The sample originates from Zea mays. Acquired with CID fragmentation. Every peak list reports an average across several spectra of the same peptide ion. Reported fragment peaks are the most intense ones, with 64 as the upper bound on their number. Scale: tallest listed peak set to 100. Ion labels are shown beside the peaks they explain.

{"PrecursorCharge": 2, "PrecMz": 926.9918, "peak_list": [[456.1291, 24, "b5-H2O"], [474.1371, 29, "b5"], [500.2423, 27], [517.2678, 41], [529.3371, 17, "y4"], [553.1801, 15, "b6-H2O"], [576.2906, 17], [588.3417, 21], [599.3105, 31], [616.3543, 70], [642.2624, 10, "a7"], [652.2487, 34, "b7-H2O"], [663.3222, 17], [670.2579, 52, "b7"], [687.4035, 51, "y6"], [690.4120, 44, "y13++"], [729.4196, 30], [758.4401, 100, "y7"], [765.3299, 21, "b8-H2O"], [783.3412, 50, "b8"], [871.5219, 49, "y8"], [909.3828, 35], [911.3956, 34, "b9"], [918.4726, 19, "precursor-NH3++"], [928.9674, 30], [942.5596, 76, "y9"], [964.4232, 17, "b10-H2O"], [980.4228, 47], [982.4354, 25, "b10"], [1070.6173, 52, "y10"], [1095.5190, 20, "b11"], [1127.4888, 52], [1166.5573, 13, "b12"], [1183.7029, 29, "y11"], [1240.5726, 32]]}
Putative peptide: EGGDDPVLQAIAASLLQR - confident, 99%
Modified residues: none
Formula: C79H133N23O28
Calculated monoisotopic mass: 1851.9690 Da
Intensity explained: 63%
Order not fixed by the main ion series: E1-D5, P6-V7, A13-S14, L15-R18